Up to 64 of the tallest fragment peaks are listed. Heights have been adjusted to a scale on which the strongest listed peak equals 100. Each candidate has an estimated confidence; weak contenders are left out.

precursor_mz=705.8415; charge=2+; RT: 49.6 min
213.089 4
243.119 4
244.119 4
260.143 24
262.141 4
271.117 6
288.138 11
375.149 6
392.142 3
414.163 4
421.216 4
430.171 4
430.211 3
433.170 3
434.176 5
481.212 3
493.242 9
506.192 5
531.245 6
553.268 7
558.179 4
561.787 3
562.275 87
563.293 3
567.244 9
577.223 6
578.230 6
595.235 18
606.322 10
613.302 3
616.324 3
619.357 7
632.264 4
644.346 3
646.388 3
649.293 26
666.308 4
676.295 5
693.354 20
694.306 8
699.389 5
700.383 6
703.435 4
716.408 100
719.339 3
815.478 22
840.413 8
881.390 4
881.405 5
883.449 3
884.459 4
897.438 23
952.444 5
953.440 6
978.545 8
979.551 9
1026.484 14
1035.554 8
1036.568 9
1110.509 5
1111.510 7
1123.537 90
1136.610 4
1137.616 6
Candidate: LC[+71.0371]PEGFSLSSSGR (99%)
Protein match: Fibrillin-1 (FBN1, P35555)
Taxon: Homo sapiens
Cleavage: one end was not made by the enzyme
Order taken from the database: S9-R13
Fragment assignments: y5 493.242; y6 606.322; y7 693.354; y8 840.413; y9 897.438; y10 1026.484; y11 1123.537; y11++ 562.275; y12++ 649.293; b2 288.138; y11-H2O++ 553.268; a2 260.143

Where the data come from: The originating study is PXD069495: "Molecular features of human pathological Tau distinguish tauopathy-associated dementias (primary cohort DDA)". Material from Homo sapiens was analysed. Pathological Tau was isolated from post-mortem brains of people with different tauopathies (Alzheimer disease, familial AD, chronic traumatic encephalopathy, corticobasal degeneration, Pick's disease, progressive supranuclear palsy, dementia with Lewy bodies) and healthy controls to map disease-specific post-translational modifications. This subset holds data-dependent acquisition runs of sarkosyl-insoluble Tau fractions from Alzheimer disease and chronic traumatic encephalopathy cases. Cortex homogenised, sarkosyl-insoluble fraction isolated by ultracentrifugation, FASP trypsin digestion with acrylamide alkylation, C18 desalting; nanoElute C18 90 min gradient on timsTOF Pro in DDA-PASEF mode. Recorded for this sample: material: cerebral cortex; clinical group: chronic traumatic encephalopathy; extract: sarkosyl-insoluble fraction. The digest was prepared with trypsin. Source instrument: timsTOF Pro.